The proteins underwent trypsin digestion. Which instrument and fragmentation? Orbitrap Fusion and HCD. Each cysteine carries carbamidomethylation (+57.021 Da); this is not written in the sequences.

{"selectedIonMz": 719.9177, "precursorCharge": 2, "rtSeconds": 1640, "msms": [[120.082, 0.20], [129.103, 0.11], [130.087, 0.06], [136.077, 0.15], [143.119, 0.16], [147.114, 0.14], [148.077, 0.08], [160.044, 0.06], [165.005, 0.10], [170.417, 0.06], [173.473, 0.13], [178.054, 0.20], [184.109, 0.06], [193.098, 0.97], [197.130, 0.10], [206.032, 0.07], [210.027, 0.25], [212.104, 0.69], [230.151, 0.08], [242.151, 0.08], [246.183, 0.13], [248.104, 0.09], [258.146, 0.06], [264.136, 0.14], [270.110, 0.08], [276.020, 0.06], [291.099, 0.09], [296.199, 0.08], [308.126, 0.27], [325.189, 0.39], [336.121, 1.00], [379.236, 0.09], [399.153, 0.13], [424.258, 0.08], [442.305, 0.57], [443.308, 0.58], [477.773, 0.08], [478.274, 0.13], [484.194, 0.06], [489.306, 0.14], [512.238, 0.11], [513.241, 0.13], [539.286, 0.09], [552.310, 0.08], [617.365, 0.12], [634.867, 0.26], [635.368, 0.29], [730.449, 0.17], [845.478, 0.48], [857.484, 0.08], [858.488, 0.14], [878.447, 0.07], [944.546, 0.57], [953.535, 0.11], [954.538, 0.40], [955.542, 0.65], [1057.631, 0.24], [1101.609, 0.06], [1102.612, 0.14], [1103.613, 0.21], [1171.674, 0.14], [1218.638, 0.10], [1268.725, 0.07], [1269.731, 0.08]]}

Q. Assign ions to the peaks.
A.
m/z 129.103: y1-H2O
m/z 130.087: y1-NH3
m/z 143.119: a2
m/z 147.114: y1
m/z 325.189: IPN internal
m/z 424.258: PNIV internal
m/z 489.306: y4
m/z 539.286: PNIVD internal
m/z 617.365: y5
m/z 634.867: y11^2
m/z 635.368: y11^2 M+1
m/z 730.449: y6
m/z 845.478: y7
m/z 944.546: y8
m/z 1057.631: y9
m/z 1171.674: y10
m/z 1268.725: y11
m/z 1269.731: y11 M+1

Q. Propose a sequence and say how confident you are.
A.
#1 GIPNIVDIQTQIK (firm)

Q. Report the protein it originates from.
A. UDP-N-acetylglucosamine 1-carboxyvinyltransferase (murA, A0A2C9CCM4, Kuenenia stuttgartiensis), residues 43 to 55.

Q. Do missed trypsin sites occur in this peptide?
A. No missed sites.

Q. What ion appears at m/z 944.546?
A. The m/z 944.546 peak is y8, meaning the last 8 residues (VDIQTQIK), charge 1+.